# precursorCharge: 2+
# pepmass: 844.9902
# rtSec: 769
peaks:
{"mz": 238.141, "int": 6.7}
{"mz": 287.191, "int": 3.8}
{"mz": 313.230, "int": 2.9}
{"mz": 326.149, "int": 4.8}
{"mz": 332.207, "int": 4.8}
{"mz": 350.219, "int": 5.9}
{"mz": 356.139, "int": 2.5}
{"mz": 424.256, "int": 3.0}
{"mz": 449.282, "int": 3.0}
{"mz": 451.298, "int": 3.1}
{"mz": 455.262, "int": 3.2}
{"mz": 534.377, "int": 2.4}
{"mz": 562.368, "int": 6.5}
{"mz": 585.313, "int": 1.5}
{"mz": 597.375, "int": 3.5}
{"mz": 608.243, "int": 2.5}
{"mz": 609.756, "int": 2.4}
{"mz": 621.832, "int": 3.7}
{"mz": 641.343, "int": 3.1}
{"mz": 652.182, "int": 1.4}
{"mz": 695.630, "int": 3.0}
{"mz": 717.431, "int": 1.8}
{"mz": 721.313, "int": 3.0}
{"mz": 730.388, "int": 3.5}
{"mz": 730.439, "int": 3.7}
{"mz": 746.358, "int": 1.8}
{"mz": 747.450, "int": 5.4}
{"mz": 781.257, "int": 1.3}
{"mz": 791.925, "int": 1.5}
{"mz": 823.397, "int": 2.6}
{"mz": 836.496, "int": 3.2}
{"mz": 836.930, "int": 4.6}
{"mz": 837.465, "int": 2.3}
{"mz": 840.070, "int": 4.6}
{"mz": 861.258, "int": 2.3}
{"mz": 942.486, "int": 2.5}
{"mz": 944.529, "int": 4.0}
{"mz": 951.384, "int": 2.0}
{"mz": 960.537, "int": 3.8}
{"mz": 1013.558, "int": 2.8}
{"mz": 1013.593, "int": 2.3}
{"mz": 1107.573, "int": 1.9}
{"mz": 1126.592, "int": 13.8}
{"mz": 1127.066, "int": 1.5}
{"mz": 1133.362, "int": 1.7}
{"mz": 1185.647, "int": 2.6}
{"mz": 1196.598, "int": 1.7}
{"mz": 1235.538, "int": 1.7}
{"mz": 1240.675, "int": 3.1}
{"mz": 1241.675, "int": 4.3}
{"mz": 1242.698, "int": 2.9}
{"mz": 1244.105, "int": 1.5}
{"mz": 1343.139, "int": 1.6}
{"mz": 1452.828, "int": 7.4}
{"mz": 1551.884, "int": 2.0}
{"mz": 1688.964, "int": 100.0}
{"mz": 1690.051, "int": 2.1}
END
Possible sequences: {"HVIVLNAPDTVLIER": "99%"}
Formula: C76H129N21O22; Intensity explained: 54%; Bond coverage: 8 of 14; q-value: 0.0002; From protein: Adenylate kinase 8 (Ak8, Q32M07); Species: Mus musculus; Observed mass: 1687.966 Da
Annotation:
- prec+, 1688.964
- y13+, 1452.828
- b5+, 562.368
- b3+, 350.219
- b7+, 747.450
- b3-H2O+, 332.207
- y11+ isotope, 1241.675
- y6+, 730.439
- y11+, 1240.675
- b4+, 449.282
- y9+, 1013.558
- b9-NH3+, 942.486
- y14+, 1551.884

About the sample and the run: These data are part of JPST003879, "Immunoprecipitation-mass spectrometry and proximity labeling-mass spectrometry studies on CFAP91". Source species: Mus musculus. Enzymatic digestion was performed using trypsin.